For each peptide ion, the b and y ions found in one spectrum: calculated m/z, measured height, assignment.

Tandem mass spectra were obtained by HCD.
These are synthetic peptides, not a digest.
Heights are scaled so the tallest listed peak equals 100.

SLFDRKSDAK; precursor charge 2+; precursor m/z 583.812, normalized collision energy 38
147.113 72 y1
201.123 36 b2
218.150 55 y2
475.241 7 b8^2
483.754 9 y8^2
540.296 9 y9^2
619.320 7 b5
704.405 10 y6
747.415 17 b6
819.432 13 y7
834.447 9 b7
949.474 100 b8
966.500 40 y8
1020.511 12 b9

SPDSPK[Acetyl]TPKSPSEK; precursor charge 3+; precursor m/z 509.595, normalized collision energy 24
147.113 4 y1
185.092 21 b2
300.119 12 b3
386.714 5 y7^2
387.151 9 b4
437.237 1 y8^2
522.290 2 y9^2
547.272 2 y5
570.817 56 y10^2
582.798 1 b11^2
614.333 41 y11^2
626.314 1 b12^2
654.309 1 b6
671.846 100 y12^2
690.836 4 b13^2
720.372 7 y13^2
755.357 1 b7
772.420 6 y7
873.468 2 y8

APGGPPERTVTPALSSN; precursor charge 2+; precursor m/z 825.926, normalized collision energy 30
133.061 36 y1
169.097 21 b2
220.093 34 y2
226.119 5 b3
283.140 16 b4
307.125 26 y3
380.193 6 b5
420.209 16 y4
532.280 18 b11^2
580.807 30 b12^2
588.299 64 y6
616.325 73 b13^2
672.867 41 b14^2
684.859 11 y13^2
689.346 13 y7
716.383 23 b15^2
741.881 5 y15^2
759.899 6 b16^2
790.407 6 y16^2
962.505 19 b10
1045.564 16 y10
1063.553 100 b11
1231.643 39 b13
1271.659 4 y12
1344.727 36 b14
1368.712 5 y13
1431.759 13 b15
1482.755 7 y15

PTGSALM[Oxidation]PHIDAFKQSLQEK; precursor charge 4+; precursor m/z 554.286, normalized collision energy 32
147.113 31 y1
199.108 29 b2
256.129 3 b3
276.155 9 y2
366.698 6 y6^2
404.214 11 y3
414.198 9 b5
430.745 11 y7^2
454.718 3 b9^2
504.280 3 y8^2
514.275 9 y13^3
517.298 11 y4
527.282 23 b6
539.798 11 y9^2
563.287 6 y14^3
566.615 3 b16^3
568.774 14 b11^2
597.312 9 y10^2
600.982 9 y15^3
604.330 51 y5
624.661 6 y16^3
653.672 6 y17^3
653.854 9 y11^2
672.679 17 y18^3
677.827 6 b13^2
706.361 9 y19^3
722.383 29 y12^2
732.389 40 y6
741.874 3 b14^2
770.910 100 y13^2
844.427 20 y14^2
860.484 14 y7
900.969 17 y15^2
936.488 9 y16^2
980.004 6 y17^2
1007.552 6 y8
1008.515 11 y18^2
1078.589 6 y9
1193.616 11 y10
1306.700 6 y11
1540.812 6 y13

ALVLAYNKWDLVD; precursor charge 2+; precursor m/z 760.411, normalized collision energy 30
134.045 3 y1
185.128 91 b2
233.113 34 y2
284.197 100 b3
346.197 2 y3
397.281 21 b4
468.318 17 b5
587.816 9 b10^2
631.381 7 b6
644.358 2 b11^2
647.304 2 y5
745.424 2 b7
775.398 9 y6
889.441 10 y7
1052.505 18 y8
1059.599 7 b9
1123.542 19 y9
1174.625 58 b10
1236.626 13 y10
1287.710 25 b11
1335.694 3 y11

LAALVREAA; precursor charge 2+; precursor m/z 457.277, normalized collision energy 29
185.128 100 b2
256.166 32 b3
329.698 1 y6^2
369.250 2 b4
446.236 5 y4
545.304 22 y5
658.388 15 y6
729.425 48 y7
800.462 19 y8

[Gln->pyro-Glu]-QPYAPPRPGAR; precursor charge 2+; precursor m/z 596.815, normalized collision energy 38
175.119 92 y1
209.092 56 b2
246.156 3 y2
303.178 3 y3
327.196 5 y6^2
372.155 77 b3
375.722 92 y7^2
400.230 100 y4
411.241 25 y8^2
443.193 33 b4
492.772 10 y9^2
540.245 2 b5
556.331 2 y5
653.384 11 y6
750.437 27 y7
793.399 15 b7
821.474 3 y8
947.473 3 b9
984.537 2 y9
1018.510 14 b10

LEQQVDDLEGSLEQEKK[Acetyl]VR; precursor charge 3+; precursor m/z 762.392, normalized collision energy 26
175.119 3 y1
243.134 18 b2
274.187 1 y2
371.193 12 b3
444.293 3 y3
479.769 2 y7^2
499.251 8 b4
536.311 2 y8^2
572.388 3 y4
579.828 3 y9^2
598.320 6 b5
608.338 21 y10^2
672.859 21 y11^2
701.430 2 y5
713.346 2 b6
729.402 18 y12^2
786.915 23 y13^2
829.489 3 y6
844.429 100 y14^2
893.963 75 y15^2
957.992 43 y16^2
1022.021 28 y17^2
1071.616 2 y8
1086.543 7 y18^2
1158.648 2 y9
1215.669 6 y10
1344.712 2 y11

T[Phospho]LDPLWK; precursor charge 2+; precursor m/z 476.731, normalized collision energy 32
147.113 8 y1
272.168 9 y4^2
333.192 32 y2
386.224 2 y6^2
446.276 6 y3
543.329 100 y4
658.356 42 y5
771.440 27 y6

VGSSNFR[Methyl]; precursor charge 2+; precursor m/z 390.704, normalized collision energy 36
157.097 29 b2
189.135 82 y1
336.203 17 y2
450.246 26 y3
537.278 19 y4
624.310 31 y5
681.331 100 y6

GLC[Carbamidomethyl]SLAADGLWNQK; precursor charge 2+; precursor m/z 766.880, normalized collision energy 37
147.113 17 y1
171.113 59 b2
275.171 26 y2
331.143 34 b3
389.214 100 y3
575.294 69 y4
688.378 7 y5
745.399 56 y6
860.426 34 y7
931.463 47 y8
1002.500 74 y9
1115.584 7 y10
1202.616 18 y11

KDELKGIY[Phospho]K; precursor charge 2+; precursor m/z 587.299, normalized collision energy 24
147.113 20 y1
244.129 30 b2
373.172 9 b3
390.142 45 y2
486.256 9 b4
514.247 23 b8^2
523.252 68 y8^2
560.248 78 y4
614.351 58 b5
688.343 35 y5
784.456 34 b7
801.427 28 y6
930.470 45 y7
1027.486 34 b8
1045.497 100 y8

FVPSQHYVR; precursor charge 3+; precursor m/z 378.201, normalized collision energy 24
175.119 4 y1
247.144 9 b2
274.187 3 y2
287.658 3 y4^2
351.688 2 y5^2
395.204 17 y6^2
437.251 9 y3
443.730 100 y7^2
493.264 2 y8^2
574.310 14 y4
702.368 7 y5
789.400 13 y6

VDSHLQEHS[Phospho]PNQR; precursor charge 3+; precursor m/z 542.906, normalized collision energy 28
175.119 8 y1
215.103 29 b2
257.640 4 y4^2
302.135 6 b3
303.178 4 y2
409.669 24 y6^2
417.220 2 y3
473.723 33 b8^2
514.273 100 y4
538.219 10 y8^2
552.278 12 b5
557.222 37 b9^2
594.761 53 y9^2
662.770 6 b11^2
663.291 35 y10^2
680.336 10 b6
681.272 20 y5
706.807 96 y11^2
726.799 4 b12^2
764.320 92 y12^2
809.379 20 b7
818.331 4 y6
1075.432 2 y8